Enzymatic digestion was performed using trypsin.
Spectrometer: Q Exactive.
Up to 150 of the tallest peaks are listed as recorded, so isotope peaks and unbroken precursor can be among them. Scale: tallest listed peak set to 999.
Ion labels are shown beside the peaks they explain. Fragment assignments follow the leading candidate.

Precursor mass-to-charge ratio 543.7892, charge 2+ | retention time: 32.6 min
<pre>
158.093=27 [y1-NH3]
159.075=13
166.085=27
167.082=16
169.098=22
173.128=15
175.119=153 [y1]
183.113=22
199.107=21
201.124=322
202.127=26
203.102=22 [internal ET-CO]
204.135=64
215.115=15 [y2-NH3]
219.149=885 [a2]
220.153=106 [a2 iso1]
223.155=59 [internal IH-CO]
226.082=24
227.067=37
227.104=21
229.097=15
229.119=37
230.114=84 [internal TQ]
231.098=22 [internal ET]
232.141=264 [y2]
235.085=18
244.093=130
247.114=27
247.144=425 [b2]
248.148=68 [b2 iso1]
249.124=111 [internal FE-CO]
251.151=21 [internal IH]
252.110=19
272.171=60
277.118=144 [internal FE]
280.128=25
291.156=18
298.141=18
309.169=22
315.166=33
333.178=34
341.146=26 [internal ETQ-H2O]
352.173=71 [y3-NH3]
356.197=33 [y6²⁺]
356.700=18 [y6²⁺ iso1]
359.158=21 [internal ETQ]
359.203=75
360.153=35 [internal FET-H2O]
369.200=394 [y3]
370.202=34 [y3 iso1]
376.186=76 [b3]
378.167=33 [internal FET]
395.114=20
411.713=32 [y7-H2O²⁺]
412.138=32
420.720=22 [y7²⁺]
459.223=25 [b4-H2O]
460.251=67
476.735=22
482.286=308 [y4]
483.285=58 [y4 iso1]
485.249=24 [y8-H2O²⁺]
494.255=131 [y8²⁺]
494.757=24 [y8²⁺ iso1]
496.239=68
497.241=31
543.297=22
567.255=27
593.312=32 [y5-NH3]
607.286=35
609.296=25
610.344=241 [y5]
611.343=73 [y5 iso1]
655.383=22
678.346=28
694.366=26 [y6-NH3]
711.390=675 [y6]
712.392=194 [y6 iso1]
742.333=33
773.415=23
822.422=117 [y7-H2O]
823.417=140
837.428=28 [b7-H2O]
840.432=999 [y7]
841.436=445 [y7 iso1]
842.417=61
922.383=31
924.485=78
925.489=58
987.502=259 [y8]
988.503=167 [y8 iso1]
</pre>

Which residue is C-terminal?
Arginine, R.

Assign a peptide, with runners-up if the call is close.
VFETQIHGR
Reliability: 99%

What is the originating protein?
Nitrite oxidoreductase beta subunit (nxrB, U6BKS5), residues 369 to 377.